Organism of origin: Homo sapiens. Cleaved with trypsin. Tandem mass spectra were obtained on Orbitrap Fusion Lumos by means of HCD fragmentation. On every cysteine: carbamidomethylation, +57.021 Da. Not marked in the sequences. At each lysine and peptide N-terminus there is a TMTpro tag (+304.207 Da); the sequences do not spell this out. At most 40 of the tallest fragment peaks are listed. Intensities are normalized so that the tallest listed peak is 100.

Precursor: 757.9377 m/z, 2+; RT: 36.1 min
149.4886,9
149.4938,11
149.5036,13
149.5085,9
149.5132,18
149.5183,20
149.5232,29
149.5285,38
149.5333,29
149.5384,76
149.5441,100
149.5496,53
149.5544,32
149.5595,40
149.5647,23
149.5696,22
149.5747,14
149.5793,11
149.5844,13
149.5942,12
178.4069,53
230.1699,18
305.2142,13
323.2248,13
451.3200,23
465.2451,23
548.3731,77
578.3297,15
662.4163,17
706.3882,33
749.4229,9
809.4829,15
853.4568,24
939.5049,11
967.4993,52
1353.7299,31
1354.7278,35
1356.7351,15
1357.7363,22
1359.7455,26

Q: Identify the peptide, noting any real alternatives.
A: {"CLQFNPK": "99%"}

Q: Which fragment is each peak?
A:
548.3731  y2
967.4993  b5
706.3882  b3
853.4568  b4
451.3200  y1
465.2451  b1
662.4163  y3
578.3297  b2
809.4829  y4
305.2142  tag ion
939.5049  a5
749.4229  p-NH3²⁺

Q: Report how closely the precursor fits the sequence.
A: We calculate m/z 757.9359, so the error is +2.4 ppm.

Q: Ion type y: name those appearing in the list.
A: y1, y2, y3 and y4.